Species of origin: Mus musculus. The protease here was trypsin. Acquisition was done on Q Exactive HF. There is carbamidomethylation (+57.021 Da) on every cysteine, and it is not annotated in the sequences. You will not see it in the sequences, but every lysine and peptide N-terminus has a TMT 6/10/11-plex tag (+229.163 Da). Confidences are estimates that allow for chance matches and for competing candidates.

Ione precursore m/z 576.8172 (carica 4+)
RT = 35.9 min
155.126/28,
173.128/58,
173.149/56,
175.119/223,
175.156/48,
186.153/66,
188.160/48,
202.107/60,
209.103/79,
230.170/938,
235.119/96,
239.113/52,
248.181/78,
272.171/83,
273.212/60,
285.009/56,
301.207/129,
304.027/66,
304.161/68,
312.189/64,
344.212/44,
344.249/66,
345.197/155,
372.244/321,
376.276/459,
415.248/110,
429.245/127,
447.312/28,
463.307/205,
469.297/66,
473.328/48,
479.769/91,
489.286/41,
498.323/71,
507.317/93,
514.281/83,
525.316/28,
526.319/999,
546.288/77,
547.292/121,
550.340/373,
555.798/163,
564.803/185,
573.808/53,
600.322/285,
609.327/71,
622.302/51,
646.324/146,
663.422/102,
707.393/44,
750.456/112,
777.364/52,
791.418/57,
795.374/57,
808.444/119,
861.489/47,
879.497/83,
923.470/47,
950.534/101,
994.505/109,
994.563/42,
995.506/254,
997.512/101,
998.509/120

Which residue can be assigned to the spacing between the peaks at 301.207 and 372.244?
Between the peaks lies a gap of 71.037, matching alanine (A), for which the residue mass is 71.037.

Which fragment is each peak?
209.103: internal AH
230.170: intact tag
235.119: internal PH
239.113: internal HT
273.212: a1
301.207: b1
344.249: a2
372.244: b2
376.276: y1
429.245: b7²⁺
463.307: y2
469.297: b3
479.769: b8²⁺
498.323: a4
514.281: b9-H2O²⁺
526.319: b4
550.340: y3
564.803: b10-H2O²⁺
573.808: b10²⁺
600.322: b11-H2O²⁺
609.327: b11²⁺
663.422: y4
750.456: y5
861.489: y6-H2O
879.497: y6
950.534: y7

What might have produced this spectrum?
AAPGPPHTSTAHAESLSSK
Match confidence: 0.99